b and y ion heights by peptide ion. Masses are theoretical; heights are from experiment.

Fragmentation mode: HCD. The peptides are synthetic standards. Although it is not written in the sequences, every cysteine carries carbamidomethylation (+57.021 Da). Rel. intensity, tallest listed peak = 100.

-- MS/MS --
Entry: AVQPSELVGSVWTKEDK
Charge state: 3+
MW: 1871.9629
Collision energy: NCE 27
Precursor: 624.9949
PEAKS
[1261.679:1] y11
[1148.595:3] y10
[1049.526:10] y9
[992.505:1] y8
[905.473:1] y7
[851.936:17] y15++
[806.404:5] y6
[787.907:100] y14++
[739.380:6] y13++
[695.864:6] y12++
[631.343:5] y11++
[620.325:2] y5
[574.801:7] y10++
[525.267:9] y9++
[519.277:2] y4
[403.706:1] y6++
[391.182:1] y3
[299.171:15] b3
[262.140:3] y2
[171.113:17] b2
[147.113:1] y1

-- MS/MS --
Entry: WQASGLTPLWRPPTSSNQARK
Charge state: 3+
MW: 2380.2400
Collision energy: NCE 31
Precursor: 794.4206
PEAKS
[1098.088:11] y20++
[1085.570:13] y10
[1034.058:100] y19++
[998.540:38] y18++
[988.517:2] y9
[955.024:19] y17++
[954.504:1] b9
[940.476:1] b17++
[926.513:9] y16++
[891.464:5] y8
[869.971:24] y15++
[819.447:45] y14++
[790.417:1] y7
[770.921:1] y13++
[714.379:5] y12++
[697.372:1] b12++
[621.339:4] y11++
[543.289:2] y10++
[386.182:6] b3
[315.145:23] b2
[147.113:3] y1

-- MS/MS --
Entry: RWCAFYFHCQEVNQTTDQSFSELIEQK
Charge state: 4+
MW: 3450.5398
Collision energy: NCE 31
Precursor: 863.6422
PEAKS
[1208.616:25] y10
[1168.515:28] b8
[1080.557:53] y9
[993.525:33] y8
[963.912:30] b14++
[899.883:63] b13++
[846.457:79] y7
[827.402:13] y14++
[793.327:100] b11++
[759.425:31] y6
[728.806:30] b10++
[721.324:15] b5
[642.944:19] b14+++
[630.382:22] y5
[584.761:17] b8++
[517.298:34] y4
[404.214:41] y3
[275.171:40] y2
[147.113:40] y1

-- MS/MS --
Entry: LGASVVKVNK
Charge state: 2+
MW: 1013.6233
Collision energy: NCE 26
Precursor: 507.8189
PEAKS
[901.547:35] y9
[868.525:13] b9
[844.525:22] y8
[773.488:47] y7
[754.482:11] b8
[686.456:31] y6
[655.414:4] b7
[587.388:62] y5
[527.319:6] b6
[488.319:25] y4
[451.277:100] y9++
[434.766:2] b9++
[428.250:11] b5
[422.766:69] y8++
[387.248:26] y7++
[360.224:13] y3
[343.732:3] y6++
[329.182:11] b4
[261.156:16] y2
[242.150:26] b3
[171.113:44] b2
[147.113:19] y1